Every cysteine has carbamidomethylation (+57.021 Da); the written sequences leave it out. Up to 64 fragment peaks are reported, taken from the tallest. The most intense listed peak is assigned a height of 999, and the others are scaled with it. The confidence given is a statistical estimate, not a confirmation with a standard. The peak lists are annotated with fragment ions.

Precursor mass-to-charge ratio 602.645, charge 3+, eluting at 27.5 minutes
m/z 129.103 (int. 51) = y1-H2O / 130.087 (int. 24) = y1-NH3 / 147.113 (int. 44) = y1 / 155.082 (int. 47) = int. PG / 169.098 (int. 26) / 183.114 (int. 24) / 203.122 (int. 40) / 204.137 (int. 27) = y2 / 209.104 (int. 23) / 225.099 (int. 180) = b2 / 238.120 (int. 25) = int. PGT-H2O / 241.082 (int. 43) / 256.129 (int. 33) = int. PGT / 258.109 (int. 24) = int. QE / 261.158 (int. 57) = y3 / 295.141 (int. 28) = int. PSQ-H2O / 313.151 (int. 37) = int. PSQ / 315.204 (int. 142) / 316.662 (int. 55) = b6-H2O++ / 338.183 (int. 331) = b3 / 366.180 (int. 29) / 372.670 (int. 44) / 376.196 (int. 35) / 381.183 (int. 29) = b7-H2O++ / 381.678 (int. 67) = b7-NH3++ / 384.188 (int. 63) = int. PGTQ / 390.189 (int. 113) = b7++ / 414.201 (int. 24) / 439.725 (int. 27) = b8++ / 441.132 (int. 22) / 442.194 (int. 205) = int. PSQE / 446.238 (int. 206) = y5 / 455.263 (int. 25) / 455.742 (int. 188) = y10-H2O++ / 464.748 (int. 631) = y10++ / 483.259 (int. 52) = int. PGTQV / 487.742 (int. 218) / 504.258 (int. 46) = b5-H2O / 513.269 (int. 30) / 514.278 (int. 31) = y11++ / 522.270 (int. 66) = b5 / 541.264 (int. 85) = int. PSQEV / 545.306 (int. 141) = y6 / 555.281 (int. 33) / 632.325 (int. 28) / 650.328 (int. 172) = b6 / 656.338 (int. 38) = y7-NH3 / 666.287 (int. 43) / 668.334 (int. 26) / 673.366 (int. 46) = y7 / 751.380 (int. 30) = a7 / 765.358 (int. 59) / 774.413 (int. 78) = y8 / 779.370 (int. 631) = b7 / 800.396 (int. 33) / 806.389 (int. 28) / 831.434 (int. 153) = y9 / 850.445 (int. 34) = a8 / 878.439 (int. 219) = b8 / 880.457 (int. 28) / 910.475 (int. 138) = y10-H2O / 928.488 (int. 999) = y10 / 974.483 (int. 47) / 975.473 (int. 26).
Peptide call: SHIPSQEVPGTQVGQGGK
ID confidence: 0.99
Modified residues: none | Calculated mass: 1804.9068 Da | Explained intensity: 83% | Backbone bonds with an ion: 14 of 17 | Protein match: Zinc finger protein 263 (ZNF263, O14978) | Position in protein: 258-275 | Species: Homo sapiens | Precursor neutral mass: 1804.913 Da | Order taken from the database: S1-H2, P4-S5, G14-Q15

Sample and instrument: The specimen is from Homo sapiens. Dissociation method: HCD.